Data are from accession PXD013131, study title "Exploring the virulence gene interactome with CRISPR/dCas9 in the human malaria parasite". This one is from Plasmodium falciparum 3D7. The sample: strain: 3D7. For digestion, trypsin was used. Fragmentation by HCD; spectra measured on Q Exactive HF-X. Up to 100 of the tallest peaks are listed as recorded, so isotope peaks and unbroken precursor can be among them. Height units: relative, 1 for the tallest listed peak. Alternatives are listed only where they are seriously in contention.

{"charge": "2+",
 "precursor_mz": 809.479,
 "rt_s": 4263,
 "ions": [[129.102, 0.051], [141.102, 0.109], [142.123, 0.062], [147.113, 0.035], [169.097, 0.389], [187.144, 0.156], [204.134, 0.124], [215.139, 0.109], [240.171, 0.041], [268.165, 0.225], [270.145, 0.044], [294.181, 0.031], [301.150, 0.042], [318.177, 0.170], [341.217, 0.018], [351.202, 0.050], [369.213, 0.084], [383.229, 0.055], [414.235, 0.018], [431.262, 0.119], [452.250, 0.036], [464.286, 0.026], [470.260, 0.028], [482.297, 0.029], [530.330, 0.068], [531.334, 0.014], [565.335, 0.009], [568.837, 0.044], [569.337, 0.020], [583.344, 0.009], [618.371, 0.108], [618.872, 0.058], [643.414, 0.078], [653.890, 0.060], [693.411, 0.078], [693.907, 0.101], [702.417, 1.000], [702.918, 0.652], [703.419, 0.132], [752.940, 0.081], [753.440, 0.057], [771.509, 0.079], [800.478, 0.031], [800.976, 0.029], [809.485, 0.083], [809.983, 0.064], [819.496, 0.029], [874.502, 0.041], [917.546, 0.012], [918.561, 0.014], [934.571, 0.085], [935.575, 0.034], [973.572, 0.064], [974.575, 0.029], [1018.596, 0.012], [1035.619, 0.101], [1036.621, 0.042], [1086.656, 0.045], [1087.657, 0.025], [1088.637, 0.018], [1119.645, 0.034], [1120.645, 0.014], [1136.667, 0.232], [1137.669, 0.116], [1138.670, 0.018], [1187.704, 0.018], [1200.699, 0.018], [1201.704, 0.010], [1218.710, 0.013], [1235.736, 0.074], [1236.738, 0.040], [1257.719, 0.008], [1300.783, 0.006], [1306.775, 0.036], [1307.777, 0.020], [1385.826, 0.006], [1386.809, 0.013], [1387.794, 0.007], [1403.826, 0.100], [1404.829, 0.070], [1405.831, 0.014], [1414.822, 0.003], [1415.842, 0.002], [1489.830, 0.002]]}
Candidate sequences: {"LTPAVTTYKLVINGK": "very strong"}
Formula: C75H128N18O21
Calculated monoisotopic mass: 1616.9501 Da
Intensity explained: 92%
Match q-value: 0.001
Species: Streptococcus sp.
Neutral mass: 1616.943 Da
Marked peaks:
y13++: 702.42
y13++ iso1: 702.92
int(PA): 169.10
y10: 1136.67
int(PAV): 268.17
y3: 318.18
a2: 187.14
y13++ iso2: 703.42
y2: 204.13
y4: 431.26
y10 iso1: 1137.67
int(PA-CO): 141.10
b2: 215.14
y11++: 618.37
y9: 1035.62
y13-NH3++: 693.91
y13: 1403.83
y8: 934.57
int(TPAV): 369.21
precursor++: 809.49
y14++: 752.94
y7: 771.51
y13-H2O++: 693.41
y6: 643.41
y11: 1235.74
y13 iso1: 1404.83
y5: 530.33
precursor++ iso1: 809.98
y12++: 653.89
y11++ iso1: 618.87
y14++ iso1: 753.44
b4: 383.23
y1-H2O: 129.10
int(TPA): 270.15
y10++: 568.84
y9 iso1: 1036.62
y3-NH3: 301.15
y11 iso1: 1236.74
y12: 1306.78
y1: 147.11
y8 iso1: 935.58
y10-NH3: 1119.65
b3-H2O: 294.18
precursor-H2O++: 800.48
b5: 482.30
precursor-H2O++ iso1: 800.98
int(PAVTT): 470.26
b5-H2O: 464.29
y12 iso1: 1307.78
y10++ iso1: 569.34
y4-NH3: 414.24
y10 iso2: 1138.67
b11: 1187.70
b10: 1088.64
y10-NH3 iso1: 1120.65
y5 iso1: 531.33
y13 iso2: 1405.83
y13-NH3: 1386.81
y11-NH3: 1218.71
y9-NH3: 1018.60
y8-NH3: 917.55
b6: 583.34
b6-H2O: 565.34
b12: 1300.78
y13-H2O: 1385.83
b13: 1414.82